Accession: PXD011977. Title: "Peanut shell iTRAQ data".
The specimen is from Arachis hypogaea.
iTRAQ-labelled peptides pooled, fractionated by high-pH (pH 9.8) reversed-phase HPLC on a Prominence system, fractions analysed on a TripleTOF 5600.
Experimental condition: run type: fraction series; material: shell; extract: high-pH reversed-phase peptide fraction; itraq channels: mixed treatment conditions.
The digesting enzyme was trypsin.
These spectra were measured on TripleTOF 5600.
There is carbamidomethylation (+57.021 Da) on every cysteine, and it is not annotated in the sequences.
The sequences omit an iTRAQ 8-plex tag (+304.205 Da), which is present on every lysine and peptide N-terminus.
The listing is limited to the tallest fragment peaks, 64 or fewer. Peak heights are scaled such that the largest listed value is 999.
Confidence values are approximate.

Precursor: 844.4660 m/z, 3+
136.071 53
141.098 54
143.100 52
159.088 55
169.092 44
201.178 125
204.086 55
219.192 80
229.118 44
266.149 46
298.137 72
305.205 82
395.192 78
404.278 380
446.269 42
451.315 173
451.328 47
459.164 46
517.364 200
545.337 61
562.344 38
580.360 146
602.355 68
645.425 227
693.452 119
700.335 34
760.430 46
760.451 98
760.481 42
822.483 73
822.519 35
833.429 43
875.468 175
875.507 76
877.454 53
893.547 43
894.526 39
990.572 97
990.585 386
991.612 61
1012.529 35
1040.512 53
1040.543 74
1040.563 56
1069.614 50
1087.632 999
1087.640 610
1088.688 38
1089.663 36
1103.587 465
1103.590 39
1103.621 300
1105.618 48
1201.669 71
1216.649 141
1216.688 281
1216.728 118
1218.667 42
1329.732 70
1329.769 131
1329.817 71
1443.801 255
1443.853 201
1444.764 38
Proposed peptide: VLQN[+0.9840]DIDLLNPPAELEK via the M+1 peak (confidence 0.90)
Monoisotopic mass: 2529.4151 Da
Share of listed intensity explained: 54%
Cleavages seen: 14 of 16
Matched peaks:
ion	m/z
y1	451.315
y2	580.360
y3	693.452
y4	822.483
y6	990.572
y7	1087.632
y8	1201.669
b1	404.278
b2	517.364
b3	645.425
b4	760.451
b5	875.468
b7	1103.587
b8	1216.688
b9	1329.769
b10	1443.801
y2-18	562.344
y5-18	875.507
y7-18	1069.614
int DI	229.118
int PPA	266.149
int PAE	298.137
int PPAE	395.192